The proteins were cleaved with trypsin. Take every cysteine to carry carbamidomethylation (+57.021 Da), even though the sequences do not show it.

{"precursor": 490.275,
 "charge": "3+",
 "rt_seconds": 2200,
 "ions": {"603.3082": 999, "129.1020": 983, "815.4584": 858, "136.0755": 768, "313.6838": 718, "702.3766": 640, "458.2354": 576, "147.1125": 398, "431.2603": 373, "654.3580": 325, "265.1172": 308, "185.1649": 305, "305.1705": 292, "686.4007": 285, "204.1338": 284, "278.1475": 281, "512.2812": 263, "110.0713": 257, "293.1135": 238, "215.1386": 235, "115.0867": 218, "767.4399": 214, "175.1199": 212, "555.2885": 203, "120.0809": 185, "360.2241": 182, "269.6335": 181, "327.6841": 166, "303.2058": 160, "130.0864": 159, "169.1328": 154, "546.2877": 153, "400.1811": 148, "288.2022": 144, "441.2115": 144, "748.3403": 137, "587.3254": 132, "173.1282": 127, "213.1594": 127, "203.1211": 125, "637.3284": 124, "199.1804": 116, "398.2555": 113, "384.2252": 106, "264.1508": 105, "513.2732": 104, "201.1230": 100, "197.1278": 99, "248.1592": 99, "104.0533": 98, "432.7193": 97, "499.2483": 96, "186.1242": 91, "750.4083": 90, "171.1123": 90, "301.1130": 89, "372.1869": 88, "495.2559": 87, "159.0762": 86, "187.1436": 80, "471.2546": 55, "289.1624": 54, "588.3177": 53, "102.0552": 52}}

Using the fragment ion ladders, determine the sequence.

The precursor has m/z 490.275 and charge 3+, which gives a neutral mass of 1467.803 Da.

Take water plus a proton (19.018) as the start and read the y series from the C-terminus:
y1 147.1125: +128.0947 = K
y2 204.1338: +57.0213 = G
y3 303.2058: +99.0720 = V
y4 360.2241: +57.0183 = G
y5 431.2603: +71.0362 = A
y6 546.2877: +115.0274 = D
y7 603.3082: +57.0205 = G
y8 702.3766: +99.0684 = V
y9 815.4584: +113.0818 = L/I
From the final y ion to the full peptide (MH+): 653.35 = an unresolved gap

The b ladder begins at 1.007 (a proton) and is read from the N-terminus:
b(n) 458.2354: +457.2281 = an unresolved gap
b(n) 555.2885: +97.0531 = P
b(n) 654.3580: +99.0695 = V
b(n) 767.4399: +113.0819 = L/I

Putting the steps together: (457.2281 Da)PVLVGDAGVGK. This is not a full sequence. L is written for L/I.

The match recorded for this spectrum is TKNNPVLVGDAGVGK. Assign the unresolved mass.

TKNN weighs 457.228, for the gap of 457.2281.
Total: 1467.805 Da calculated, 1467.803 Da from the precursor.

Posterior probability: 0.99
Annotated peaks: 129.1020 = y(1)-H2O | 130.0864 = y(1)-NH3 | 147.1125 = y(1) | 169.1328 = int. PV-CO | 185.1649 = int. VL-CO | 186.1242 = y(2)-H2O | 197.1278 = int. PV | 204.1338 = y(2) | 213.1594 = int. VL | 269.6335 = b(5)-NH3++ | 278.1475 = b(5)++ | 301.1130 = int. GDAG | 303.2058 = y(3) | 327.6841 = b(6)++ | 360.2241 = y(4) | 384.2252 = b(7)++ | 431.2603 = y(5) | 441.2115 = b(4)-NH3 | 458.2354 = b(4) | 546.2877 = y(6) | 555.2885 = b(5) | 603.3082 = y(7) | 637.3284 = b(6)-NH3 | 654.3580 = b(6) | 702.3766 = y(8) | 750.4083 = b(7)-NH3 | 767.4399 = b(7) | 815.4584 = y(9)